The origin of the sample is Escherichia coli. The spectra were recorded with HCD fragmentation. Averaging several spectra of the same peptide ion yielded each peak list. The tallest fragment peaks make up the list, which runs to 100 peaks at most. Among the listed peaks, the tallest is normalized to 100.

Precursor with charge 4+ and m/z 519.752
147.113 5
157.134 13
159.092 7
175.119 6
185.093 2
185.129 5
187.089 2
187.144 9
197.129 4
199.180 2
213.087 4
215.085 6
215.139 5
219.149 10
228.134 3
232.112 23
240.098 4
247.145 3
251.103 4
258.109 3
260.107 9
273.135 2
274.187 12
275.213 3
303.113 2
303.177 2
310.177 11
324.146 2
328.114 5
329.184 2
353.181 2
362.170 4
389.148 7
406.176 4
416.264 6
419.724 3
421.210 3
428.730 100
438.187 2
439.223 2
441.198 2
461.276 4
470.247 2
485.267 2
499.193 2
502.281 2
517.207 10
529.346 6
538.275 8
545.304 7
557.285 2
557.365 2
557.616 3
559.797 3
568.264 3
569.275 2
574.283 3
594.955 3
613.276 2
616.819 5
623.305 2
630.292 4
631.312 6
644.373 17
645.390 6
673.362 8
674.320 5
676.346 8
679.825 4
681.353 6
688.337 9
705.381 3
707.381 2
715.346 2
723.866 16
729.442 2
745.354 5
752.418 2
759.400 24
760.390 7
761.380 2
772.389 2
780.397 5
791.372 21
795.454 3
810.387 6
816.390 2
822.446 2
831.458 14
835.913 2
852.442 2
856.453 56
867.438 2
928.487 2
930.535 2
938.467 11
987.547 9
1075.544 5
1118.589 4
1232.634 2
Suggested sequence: C(cam)VEQLANWHKELEEYK (near certain, 99%)
PTMs: carbamidomethylation on C1
Elemental formula: C92H138N24O29S
Monoisotopic mass: 2074.9782 Da
Backbone bonds with an ion: 13 of 15
Protein match: Alpha-galactosidase (melA, P06720)
Position in protein: 299-314
Species: Escherichia coli
Order not fixed by the main ion series: C1-V2, H9-K10
Ion assignments: {"147.113": "y1", "159.092": "imm. W", "232.112": "a2", "260.107": "b2", "310.177": "y2", "389.148": "b3", "421.210": "y9+++", "438.187": "int(NWH)", "439.223": "y3", "499.193": "b4-H2O", "517.207": "b4", "538.275": "y8++", "568.264": "y4", "569.275": "y4 13C", "630.292": "b5", "631.312": "y9++", "679.825": "y10-NH3++", "681.353": "y5", "688.337": "y10++", "715.346": "y11-NH3++", "723.866": "y11++", "780.397": "y12++", "810.387": "y6", "835.913": "y13-NH3++", "1075.544": "y8"}